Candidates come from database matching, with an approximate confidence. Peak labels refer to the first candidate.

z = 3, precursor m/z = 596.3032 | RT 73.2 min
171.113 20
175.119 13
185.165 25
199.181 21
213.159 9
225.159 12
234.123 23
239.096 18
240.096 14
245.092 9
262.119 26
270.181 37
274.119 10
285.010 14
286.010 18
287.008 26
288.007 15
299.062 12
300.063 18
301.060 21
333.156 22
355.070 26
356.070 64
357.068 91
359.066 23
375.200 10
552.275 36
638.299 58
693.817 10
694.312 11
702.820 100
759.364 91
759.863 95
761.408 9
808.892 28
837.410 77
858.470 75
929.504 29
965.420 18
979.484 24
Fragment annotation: 175.119 y1 +R; 375.200 y3 +AE; 552.275 y9^2; 638.299 y11^2 +GD; 702.820 y12^2 +E; 759.364 y13^2 +I; 808.892 y14^2 +V; 837.410 y15^2 +G; 171.113 b2 +IG; 270.181 b3 +V; 693.817 y12-18^2; 694.312 y12-17^2; 759.863 y13^2 M+1
Rank 1: IGVIEGDLETNRDAER 99%
Modified residues: none; Formula: C73H123N23O29; Calculated monoisotopic mass: 1785.8857 Da; Precursor mass error: +1.2 ppm; Backbone bonds with an ion: 8 of 15; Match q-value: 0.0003; Measured neutral mass: 1785.888 Da; Residues whose order the peaks leave open: G6-D7, L8-D13, A14-E15

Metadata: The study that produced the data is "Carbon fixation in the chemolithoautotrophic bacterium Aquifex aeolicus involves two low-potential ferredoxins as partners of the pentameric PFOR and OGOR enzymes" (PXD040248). The material is from Aquifex aeolicus. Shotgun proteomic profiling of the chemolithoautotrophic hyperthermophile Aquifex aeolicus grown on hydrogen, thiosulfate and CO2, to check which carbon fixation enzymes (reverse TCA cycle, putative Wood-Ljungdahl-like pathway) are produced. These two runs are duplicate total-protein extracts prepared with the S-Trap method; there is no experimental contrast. Digestion of the proteins employed trypsin. Fragment spectra were generated by HCD and measured on Q Exactive.